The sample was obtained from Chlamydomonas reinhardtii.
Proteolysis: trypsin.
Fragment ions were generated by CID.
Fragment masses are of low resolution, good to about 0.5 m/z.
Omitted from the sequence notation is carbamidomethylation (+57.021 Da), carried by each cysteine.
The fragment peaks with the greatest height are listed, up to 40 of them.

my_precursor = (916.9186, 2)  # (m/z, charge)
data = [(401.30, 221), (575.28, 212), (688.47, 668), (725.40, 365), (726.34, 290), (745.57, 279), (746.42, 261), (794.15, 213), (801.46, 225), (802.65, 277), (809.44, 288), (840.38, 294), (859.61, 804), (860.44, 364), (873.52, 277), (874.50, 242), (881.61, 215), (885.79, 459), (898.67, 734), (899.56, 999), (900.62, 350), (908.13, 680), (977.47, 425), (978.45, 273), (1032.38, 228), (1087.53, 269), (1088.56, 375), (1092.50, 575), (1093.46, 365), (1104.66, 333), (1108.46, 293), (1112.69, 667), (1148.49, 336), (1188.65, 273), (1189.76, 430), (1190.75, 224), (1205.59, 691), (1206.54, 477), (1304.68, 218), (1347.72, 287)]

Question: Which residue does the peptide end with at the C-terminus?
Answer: Arginine, written R.

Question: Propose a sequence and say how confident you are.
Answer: DGGIDAVIDHDGGFMASR
Confidence: firm

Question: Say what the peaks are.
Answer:
725.40	y7
840.38	y8
977.47	y9
1092.50	y10
1205.59	y11
1304.68	y12
688.47	y13++
802.65	y15++
859.61	y17++
1108.46	b11
908.13	precursor-H2O++
978.45	y9 isotope
1093.46	y10 isotope
1206.54	y11 isotope

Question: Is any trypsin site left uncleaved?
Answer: The peptide contains none.

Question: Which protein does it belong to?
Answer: Uncharacterized protein (CHLRE_06g275650v5, A8HVA6), residues 400 to 417.

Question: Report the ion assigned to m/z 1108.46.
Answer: m/z 1108.46 is assigned as b11, that is, the first 11 residues (DGGIDAVIDHD), charge 1+.

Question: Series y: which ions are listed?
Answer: y7, y8, y9, y10, y11, y12, y13, y15 and y17.